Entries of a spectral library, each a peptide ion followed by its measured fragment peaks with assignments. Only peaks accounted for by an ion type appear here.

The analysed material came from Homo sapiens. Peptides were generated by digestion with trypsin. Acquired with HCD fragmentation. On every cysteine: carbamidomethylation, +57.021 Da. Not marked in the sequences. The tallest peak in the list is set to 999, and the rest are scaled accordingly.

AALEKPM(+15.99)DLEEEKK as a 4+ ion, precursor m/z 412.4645
115.087 = 550 "a2",
129.103 = 999 "y1-H2O",
130.087 = 151 "y1-NH3",
143.082 = 301 "b2",
147.113 = 229 "y1",
157.134 = 351 "int. AL-CO",
185.129 = 111 "int. AL",
215.141 = 272 "int. LE-CO",
243.135 = 127 "int. LE",
245.096 = 46 "int. PM(+15.99)",
258.145 = 48 "y4-H2O²⁺",
275.209 = 237 "y2",
360.124 = 67 "int. PM(+15.99)D",
404.251 = 138 "y3",
493.262 = 40 "b9²⁺",
502.261 = 105 "y12³⁺",
515.285 = 70 "y4-H2O",
533.294 = 155 "y4",
535.772 = 272 "y9-CH4SO²⁺",
558.769 = 62 "y9-H2O²⁺",
559.267 = 104 "y9-NH3²⁺",
567.772 = 678 "y9²⁺",
599.823 = 49 "y10-CH4SO²⁺",
600.328 = 57 "y10-CH4SO²⁺ isotope",
623.314 = 67 "y10-NH3²⁺",
631.820 = 336 "y10²⁺",
644.326 = 60 "y5-H2O",
662.339 = 224 "y5",
687.337 = 275 "y11-H2O²⁺",
696.342 = 465 "y11²⁺",
752.883 = 114 "y12²⁺",
890.460 = 97 "y7",
1037.493 = 42 "y8",
1070.543 = 179 "y9-CH4SO",
1134.535 = 239 "y9"
Posterior probability: 0.99

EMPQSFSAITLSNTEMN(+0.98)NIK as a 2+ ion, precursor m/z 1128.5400
147.114 = 53 "y1",
198.125 = 65 "int. PQ-CO",
226.120 = 679 "int. PQ",
233.097 = 60 "a2",
295.142 = 161 "int. PQS-H2O",
313.152 = 390 "int. PQS",
357.160 = 50 "int. MPQ",
374.242 = 155 "y3",
460.221 = 161 "int. PQSF",
468.197 = 37 "b4-H2O",
489.270 = 157 "y4",
547.256 = 50 "int. PQSFS",
555.231 = 122 "b5-H2O",
618.290 = 151 "int. PQSFSA",
620.315 = 163 "y5",
702.301 = 46 "b6-H2O",
720.310 = 44 "b6",
749.355 = 59 "y6",
833.419 = 46 "y15-H2O²⁺",
850.409 = 64 "y7",
878.390 = 54 "b8",
964.446 = 194 "y8",
989.491 = 138 "y18-H2O²⁺",
991.449 = 37 "b9",
998.496 = 607 "y18²⁺",
1051.480 = 676 "y9",
1164.573 = 365 "y10",
1248.605 = 76 "y11-NH3",
1265.619 = 999 "y11",
1378.693 = 468 "y12",
1449.737 = 306 "y13",
1536.763 = 508 "y14",
1666.827 = 59 "y15-NH3",
1683.856 = 153 "y15",
1770.866 = 243 "y16"
Posterior probability: 0.98

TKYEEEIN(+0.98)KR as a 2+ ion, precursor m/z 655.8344
136.076 = 78 "immonium Y",
175.119 = 265 "y1",
212.140 = 93 "b2-H2O",
213.124 = 21 "b2-NH3",
230.151 = 247 "b2",
241.082 = 45 "int. EE-H2O",
244.130 = 58 "int. N(+0.98)K",
259.094 = 20 "int. EE",
293.114 = 37 "int. YE",
303.215 = 696 "y2",
375.203 = 56 "b3-H2O",
393.214 = 113 "b3",
418.242 = 41 "y3",
522.255 = 20 "b4",
531.326 = 59 "y4",
541.264 = 81 "y8²⁺",
605.315 = 68 "y9²⁺",
646.823 = 168 "precursor-H2O²⁺",
660.373 = 135 "y5",
789.411 = 232 "y6",
900.441 = 37 "y7-H2O",
918.454 = 318 "y7",
1008.453 = 128 "b8",
1064.493 = 38 "y8-NH3",
1081.518 = 999 "y8"
Posterior probability: 0.99

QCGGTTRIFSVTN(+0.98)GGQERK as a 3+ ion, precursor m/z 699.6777
101.071 = 112 "a1",
120.081 = 161 "immonium F",
129.102 = 123 "y1-H2O",
130.087 = 62 "y1-NH3",
147.113 = 136 "y1",
272.070 = 83 "b2-NH3",
289.096 = 72 "b2",
337.682 = 138 "y6²⁺",
395.197 = 64 "y7²⁺",
445.720 = 160 "y8²⁺",
617.338 = 47 "y5",
674.359 = 311 "y6",
693.673 = 999 "precursor-H2O³⁺",
703.333 = 94 "b13-H2O²⁺",
744.309 = 79 "b7-NH3",
789.384 = 238 "y7",
857.393 = 102 "b8-NH3",
876.461 = 46 "y16²⁺",
890.433 = 275 "y8",
896.457 = 51 "y17-NH3²⁺",
904.966 = 368 "y17²⁺",
984.982 = 72 "y18²⁺",
1004.460 = 67 "b9-NH3",
1076.532 = 74 "y10",
1091.500 = 123 "b10-NH3",
1190.571 = 76 "b11-NH3"
Posterior probability: 0.99

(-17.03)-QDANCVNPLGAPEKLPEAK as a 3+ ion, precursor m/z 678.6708
101.072 = 96 "immonium Q",
102.055 = 236 "immonium E",
129.102 = 999 "y1-H2O",
130.086 = 218 "y1-NH3",
133.043 = 100 "immonium C(cam)",
147.113 = 315 "y1",
200.139 = 71 "y2-H2O",
201.123 = 268 "y2-NH3",
218.150 = 362 "y2",
242.151 = 85 "int. LGA",
268.166 = 231 "int. PLG",
298.105 = 76 "b3",
298.139 = 174 "int. APE",
339.204 = 201 "int. PLGA",
355.199 = 159 "int. PEK",
374.149 = 77 "int. NCV",
412.146 = 328 "b4",
444.245 = 578 "y4",
456.263 = 95 "y8²⁺",
557.334 = 81 "y5",
572.177 = 226 "b5",
625.358 = 222 "y12²⁺",
685.421 = 81 "y6",
911.518 = 445 "y8",
1039.573 = 273 "y10"
Posterior probability: 0.99